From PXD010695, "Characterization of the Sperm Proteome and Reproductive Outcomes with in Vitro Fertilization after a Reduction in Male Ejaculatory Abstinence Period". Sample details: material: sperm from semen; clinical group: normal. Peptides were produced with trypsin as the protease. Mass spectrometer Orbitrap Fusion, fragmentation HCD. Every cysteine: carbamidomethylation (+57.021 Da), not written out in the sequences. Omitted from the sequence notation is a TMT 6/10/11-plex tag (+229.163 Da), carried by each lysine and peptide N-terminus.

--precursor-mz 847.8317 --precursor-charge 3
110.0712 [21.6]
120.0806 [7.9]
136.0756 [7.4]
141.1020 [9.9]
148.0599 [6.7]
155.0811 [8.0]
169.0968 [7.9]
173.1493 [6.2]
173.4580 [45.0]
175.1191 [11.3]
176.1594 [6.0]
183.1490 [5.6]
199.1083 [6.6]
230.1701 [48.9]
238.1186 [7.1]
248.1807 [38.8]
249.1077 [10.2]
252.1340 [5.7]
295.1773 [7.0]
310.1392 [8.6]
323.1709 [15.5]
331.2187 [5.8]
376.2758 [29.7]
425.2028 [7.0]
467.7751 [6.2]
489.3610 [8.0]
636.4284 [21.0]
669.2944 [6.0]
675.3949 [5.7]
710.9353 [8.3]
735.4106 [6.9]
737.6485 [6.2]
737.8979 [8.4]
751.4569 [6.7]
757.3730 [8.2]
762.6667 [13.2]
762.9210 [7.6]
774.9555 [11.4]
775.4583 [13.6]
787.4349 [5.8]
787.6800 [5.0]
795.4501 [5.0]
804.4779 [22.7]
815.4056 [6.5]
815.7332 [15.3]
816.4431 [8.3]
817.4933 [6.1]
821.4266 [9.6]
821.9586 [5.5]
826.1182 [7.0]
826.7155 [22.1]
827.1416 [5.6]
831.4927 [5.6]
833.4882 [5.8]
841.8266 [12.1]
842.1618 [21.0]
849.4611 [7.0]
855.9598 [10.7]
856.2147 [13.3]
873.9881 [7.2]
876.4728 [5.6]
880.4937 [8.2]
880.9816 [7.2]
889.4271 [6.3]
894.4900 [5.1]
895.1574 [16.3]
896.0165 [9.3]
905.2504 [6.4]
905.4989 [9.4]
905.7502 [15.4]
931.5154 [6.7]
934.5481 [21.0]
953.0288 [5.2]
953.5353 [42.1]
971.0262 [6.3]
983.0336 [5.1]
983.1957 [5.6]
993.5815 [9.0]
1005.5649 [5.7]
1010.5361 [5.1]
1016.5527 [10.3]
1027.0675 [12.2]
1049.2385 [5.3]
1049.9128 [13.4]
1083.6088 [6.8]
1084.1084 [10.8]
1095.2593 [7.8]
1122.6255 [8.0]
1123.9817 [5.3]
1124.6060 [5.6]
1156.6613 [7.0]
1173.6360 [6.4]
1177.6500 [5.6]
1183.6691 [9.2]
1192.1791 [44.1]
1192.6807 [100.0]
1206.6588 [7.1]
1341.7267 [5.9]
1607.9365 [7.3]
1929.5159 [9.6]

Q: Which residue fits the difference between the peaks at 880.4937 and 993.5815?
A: The residue matching the gap of 113.0878 is leucine or isoleucine (L/I), residue mass 113.0841.

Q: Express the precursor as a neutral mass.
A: Computed: 2540.473 Da. Method: (m/z − 1.00728) × 3.

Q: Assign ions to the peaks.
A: y1 = 376.2758 | y2 = 489.3610 | y3 = 636.4284 | y4 = 751.4569 | y5 = 880.4937 | y6 = 993.5815 | y7 = 1122.6255 | y9 = 1607.9365 | y9^2 = 804.4779 | b1 = 331.2187 | b4 = 934.5481 | b4^2 = 467.7751 | b7^2 = 774.9555 | b8^2 = 831.4927 | b9^2 = 896.0165 | b10^2 = 953.5353 | b11^2 = 1027.0675 | b12^2 = 1083.6088 | prec-18^3 = 841.8266 | prec-17^3 = 842.1618 | immonium F = 120.0806 | intact tag = 230.1701 | b7^2 iso1 = 775.4583 | b12^2 iso1 = 1084.1084

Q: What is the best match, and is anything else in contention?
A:
1. TMKDKQELEDFIK (confident)

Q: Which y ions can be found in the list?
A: y1, y2, y3, y4, y5, y6, y7 and y9.

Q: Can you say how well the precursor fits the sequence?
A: Calculated m/z: 847.8305; error: +1.5 ppm.